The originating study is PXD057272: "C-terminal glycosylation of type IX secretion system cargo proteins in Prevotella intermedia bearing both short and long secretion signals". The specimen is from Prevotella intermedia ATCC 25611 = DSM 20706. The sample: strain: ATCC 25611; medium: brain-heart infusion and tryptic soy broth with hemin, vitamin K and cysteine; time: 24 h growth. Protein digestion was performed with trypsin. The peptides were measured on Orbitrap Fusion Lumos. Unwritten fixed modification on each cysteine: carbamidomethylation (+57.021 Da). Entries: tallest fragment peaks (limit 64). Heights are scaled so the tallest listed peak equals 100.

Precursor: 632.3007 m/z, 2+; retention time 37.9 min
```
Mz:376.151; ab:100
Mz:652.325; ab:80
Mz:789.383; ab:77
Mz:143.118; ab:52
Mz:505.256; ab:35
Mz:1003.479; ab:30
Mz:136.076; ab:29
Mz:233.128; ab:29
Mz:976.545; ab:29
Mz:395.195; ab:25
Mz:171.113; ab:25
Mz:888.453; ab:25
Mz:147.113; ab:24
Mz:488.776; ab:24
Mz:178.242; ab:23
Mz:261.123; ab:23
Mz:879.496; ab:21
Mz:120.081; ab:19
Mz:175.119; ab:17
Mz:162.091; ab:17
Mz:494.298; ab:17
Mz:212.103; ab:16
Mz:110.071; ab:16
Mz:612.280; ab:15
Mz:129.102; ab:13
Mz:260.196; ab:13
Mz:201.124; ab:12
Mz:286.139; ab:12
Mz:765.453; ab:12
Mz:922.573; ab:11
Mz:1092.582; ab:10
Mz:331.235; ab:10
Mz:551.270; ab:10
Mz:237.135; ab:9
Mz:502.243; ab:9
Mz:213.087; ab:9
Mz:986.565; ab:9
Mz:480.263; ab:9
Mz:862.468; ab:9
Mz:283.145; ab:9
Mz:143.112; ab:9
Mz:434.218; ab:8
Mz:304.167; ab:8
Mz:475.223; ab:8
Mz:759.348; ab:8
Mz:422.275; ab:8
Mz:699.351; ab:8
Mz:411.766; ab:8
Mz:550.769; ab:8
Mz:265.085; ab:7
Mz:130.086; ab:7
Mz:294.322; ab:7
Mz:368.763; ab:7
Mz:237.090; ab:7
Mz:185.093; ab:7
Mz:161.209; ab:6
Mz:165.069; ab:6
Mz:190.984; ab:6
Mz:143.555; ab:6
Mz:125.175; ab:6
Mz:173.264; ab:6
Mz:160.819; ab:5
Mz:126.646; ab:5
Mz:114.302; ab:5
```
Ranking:
1. [Delta:H(2)C(2)]-YADVHFAVCR (confidence 0.85)
2. something unlisted (confidence 0.15)
Calculated monoisotopic mass: 1262.5866 Da
Explained intensity: 61%
Bond coverage: 7 of 9
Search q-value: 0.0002
Observed mass: 1262.587 Da
Ion assignments: 376.15: b3 | 652.33: y5 | 789.38: y6 | 143.12: internal-AV-CO | 505.26: y4 | 1003.48: y8 | 136.08: Imm-Y | 233.13: a2 | 395.20: y6^2 | 171.11: internal-AV | 888.45: y7 | 261.12: b2 | 120.08: Imm-F | 175.12: y1 | 162.09: a1 | 110.07: Imm-H | 612.28: b5 | 286.14: internal-ADV | 237.14: internal-VH | 502.24: y8^2 | 434.22: y3 | 475.22: b4 | 759.35: b6